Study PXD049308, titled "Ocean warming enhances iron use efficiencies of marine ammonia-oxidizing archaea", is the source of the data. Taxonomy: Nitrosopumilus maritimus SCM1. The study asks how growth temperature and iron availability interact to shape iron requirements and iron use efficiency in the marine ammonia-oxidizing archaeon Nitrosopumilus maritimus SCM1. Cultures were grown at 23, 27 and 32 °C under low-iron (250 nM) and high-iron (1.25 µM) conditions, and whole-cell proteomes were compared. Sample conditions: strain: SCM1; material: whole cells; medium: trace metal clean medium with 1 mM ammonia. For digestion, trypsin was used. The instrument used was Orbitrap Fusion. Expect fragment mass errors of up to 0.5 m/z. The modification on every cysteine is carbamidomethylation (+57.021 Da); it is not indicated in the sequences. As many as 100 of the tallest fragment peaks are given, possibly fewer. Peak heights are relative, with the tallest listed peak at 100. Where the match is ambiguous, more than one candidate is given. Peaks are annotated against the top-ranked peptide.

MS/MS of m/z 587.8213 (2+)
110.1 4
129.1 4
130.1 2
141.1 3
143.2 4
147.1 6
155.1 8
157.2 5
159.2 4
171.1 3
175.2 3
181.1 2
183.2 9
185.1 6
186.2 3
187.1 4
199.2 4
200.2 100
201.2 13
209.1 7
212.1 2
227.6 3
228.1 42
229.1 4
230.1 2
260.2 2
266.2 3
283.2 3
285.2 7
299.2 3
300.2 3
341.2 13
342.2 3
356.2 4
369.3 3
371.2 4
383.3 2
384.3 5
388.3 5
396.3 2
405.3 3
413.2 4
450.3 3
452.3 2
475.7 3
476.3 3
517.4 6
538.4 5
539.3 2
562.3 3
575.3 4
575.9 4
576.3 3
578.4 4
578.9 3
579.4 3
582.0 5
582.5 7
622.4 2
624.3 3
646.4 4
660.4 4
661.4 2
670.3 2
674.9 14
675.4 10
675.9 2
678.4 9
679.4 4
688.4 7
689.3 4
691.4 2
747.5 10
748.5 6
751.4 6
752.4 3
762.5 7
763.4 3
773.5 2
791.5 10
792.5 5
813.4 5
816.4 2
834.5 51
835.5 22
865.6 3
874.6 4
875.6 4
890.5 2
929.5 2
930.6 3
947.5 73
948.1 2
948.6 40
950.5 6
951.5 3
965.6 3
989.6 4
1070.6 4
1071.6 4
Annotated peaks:
  147.1 y1
  200.2 a2
  228.1 b2
  260.2 y2
  341.2 b3
  371.2 y3-NH3
  388.3 y3
  517.4 y4
  646.4 y5
  747.5 y6
  748.5 y6 13C
  816.4 y7-H2O
  834.5 y7
  835.5 y7 13C
  929.5 y8-H2O
  947.5 y8
What it could be:
1. NIISTEEQIK 0.99
Backbone bonds with an ion: 8 of 9; Protein: Collagen triple helix repeat (Nmar_0682, A9A489); Residues: 527-536; Organism: Nitrosopumilus maritimus; Measured neutral mass: 1173.628 Da; Stretches of unproven order: N1-I2